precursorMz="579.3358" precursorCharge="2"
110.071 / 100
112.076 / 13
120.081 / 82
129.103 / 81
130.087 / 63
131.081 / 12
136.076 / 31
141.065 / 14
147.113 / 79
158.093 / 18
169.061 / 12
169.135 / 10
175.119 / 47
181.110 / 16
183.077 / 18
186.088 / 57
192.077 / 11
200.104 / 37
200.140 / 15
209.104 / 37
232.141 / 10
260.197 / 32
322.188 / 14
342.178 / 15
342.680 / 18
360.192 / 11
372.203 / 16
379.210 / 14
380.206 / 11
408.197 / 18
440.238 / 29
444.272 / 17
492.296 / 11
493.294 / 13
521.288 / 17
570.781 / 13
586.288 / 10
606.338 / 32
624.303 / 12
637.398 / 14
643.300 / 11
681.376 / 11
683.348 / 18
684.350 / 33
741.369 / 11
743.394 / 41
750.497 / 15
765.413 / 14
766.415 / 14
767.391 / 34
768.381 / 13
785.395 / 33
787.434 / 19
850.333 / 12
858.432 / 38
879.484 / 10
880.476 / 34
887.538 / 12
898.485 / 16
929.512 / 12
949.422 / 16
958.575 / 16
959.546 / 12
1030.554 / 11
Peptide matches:
1. AQAHLYTIIK (very high, 99%)
Mods: none
Monoisotopic mass: 1156.6604 Da
Precursor mass error: -2.9 ppm
Share of listed intensity explained: 53%
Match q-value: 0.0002
Precursor neutral mass: 1156.657 Da
Residues the ladder does not order: A1-Q2
Peak annotations: 110.071 (imm. H) | 129.103 (y1-H2O) | 147.113 (y1) | 130.087 (y1-NH3) | 200.104 (b2) | 209.104 (int. AH) | 767.391 (b7-H2O) | 880.476 (b8-H2O) | 684.350 (b6) | 785.395 (b7) | 260.197 (y2) | 136.076 (imm. Y) | 408.197 (b4) | 342.680 (b6++) | 183.077 (b2-NH3) | 444.272 (y7++) | 521.288 (b5) | 958.575 (y8) | 181.110 (int. AH-CO) | 898.485 (b8) | 322.188 (int. AHL) | 637.398 (y5) | 493.294 (a5) | 768.381 (b7-NH3) | 887.538 (y7) | 380.206 (a4)

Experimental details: Protein digestion was performed with trypsin. The data were collected using HCD fragmentation.